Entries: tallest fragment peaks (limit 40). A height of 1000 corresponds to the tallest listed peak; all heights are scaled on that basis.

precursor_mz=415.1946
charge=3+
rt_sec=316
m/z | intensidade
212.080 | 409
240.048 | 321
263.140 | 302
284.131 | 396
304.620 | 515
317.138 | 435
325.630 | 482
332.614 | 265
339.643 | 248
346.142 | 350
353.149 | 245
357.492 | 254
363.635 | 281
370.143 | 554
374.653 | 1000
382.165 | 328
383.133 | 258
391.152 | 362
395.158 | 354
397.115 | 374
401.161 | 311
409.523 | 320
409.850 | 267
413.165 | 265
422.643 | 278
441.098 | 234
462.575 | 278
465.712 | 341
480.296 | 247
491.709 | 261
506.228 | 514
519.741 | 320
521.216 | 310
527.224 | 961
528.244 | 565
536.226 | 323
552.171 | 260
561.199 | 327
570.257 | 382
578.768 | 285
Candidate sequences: not identified

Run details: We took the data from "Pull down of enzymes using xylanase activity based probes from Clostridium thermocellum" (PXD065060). The sample under study is from Acetivibrio thermocellus DSM 2360. Proteolytic enzyme: trypsin. Instrument: timsTOF HT.